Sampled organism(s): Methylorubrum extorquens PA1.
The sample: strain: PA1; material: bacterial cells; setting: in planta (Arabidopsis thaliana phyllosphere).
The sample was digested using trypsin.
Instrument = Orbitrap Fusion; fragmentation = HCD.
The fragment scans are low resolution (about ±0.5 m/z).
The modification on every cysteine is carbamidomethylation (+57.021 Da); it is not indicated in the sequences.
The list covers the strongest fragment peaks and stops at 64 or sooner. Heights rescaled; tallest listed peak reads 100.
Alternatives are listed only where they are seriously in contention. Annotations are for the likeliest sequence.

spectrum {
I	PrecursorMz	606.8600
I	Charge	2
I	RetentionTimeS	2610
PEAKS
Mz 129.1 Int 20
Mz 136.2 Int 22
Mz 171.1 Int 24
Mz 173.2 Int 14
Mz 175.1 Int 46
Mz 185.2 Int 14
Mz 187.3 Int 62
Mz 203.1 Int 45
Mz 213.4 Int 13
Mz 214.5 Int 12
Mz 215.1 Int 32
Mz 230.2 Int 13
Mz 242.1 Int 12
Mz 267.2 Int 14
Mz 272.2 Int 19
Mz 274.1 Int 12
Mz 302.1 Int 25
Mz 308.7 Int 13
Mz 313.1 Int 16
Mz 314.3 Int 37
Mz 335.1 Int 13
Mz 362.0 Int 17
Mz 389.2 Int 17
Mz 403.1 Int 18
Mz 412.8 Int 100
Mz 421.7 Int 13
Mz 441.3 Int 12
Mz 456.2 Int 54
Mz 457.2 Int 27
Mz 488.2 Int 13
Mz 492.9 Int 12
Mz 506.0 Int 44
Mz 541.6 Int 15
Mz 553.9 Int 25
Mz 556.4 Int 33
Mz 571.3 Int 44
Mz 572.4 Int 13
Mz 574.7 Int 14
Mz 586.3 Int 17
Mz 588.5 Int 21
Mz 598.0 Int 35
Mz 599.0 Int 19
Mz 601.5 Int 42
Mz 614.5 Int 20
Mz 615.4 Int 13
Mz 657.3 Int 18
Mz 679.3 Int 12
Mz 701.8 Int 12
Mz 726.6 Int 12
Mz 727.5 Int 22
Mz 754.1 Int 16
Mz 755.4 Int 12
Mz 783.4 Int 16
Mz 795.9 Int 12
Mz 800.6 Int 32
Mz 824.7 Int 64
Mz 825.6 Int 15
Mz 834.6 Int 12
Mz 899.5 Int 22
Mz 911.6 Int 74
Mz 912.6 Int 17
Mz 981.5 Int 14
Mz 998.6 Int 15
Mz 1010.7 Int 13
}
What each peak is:
272.2  y2
614.5  y5
727.5  y6
824.7  y7
412.8  y7++
911.6  y8
456.2  y8++
1010.7  y9
506.0  y9++
541.6  y10++
203.1  b2
302.1  b3
389.2  b4
175.1  y1 or a2
598.0  precursor-H2O++
825.6  y7 M+1
912.6  y8 M+1
Suggested sequence: MAVSPLTLKPR, confident, 99%
Bond coverage: 7 of 10 | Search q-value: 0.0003 | Source protein: Polyphosphate kinase (ppk, A0A1S1P539) | Protein positions: 579-589 | Order taken from the database: T7-K9, P10-R11